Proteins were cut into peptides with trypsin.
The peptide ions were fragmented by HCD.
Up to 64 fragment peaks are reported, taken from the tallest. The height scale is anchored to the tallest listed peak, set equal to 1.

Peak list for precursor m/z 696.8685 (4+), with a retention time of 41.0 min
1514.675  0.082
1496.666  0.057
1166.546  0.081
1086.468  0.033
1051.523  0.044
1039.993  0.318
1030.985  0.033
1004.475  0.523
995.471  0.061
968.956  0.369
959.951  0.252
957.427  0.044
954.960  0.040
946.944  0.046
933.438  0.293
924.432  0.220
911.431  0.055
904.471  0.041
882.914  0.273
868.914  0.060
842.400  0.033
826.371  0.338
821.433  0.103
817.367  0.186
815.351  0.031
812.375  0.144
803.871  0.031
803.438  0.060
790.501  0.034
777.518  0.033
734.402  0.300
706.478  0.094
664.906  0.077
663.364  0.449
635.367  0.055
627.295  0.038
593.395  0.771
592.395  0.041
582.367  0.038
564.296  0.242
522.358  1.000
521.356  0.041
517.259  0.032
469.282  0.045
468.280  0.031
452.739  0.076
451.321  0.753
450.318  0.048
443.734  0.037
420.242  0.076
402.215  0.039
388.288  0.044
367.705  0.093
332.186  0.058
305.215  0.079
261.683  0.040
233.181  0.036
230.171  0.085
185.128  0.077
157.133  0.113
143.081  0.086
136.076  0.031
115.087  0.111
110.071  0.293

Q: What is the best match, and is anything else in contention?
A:
* (tmtpro)-DSGVASTEDSSSSHITAAAIAAK(tmtpro)	99%

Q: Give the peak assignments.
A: 110.071 is imm. H | 115.087 is int AA-CO | 143.081 is int AA | 157.133 is int AI-CO | 185.128 is int AI | 261.683 is y2++ | 305.215 is tag ion | 420.242 is b1 | 451.321 is y1 | 522.358 is y2 | 564.296 is b3 | 593.395 is y3 | 635.367 is a4 | 663.364 is b4 | 706.478 is y4 | 734.402 is b5 | 777.518 is y5 | 817.367 is b14-H2O++ | 821.433 is b6 | 826.371 is b14++ | 882.914 is b15++ | 904.471 is b7-H2O | 924.432 is b16-H2O++ | 933.438 is b16++ | 959.951 is b17-H2O++ | 968.956 is b17++ | 995.471 is b18-H2O++ | 1004.475 is b18++ | 1030.985 is b19-H2O++ | 1039.993 is b19++ | 1051.523 is b8 | 1166.546 is b9 | 1496.666 is b13-H2O | 1514.675 is b13

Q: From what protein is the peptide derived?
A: Gephyrin (GPHN, Q9NQX3), residues 221 to 243.

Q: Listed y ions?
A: y1, y2, y3, y4 and y5.

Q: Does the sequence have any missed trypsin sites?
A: None.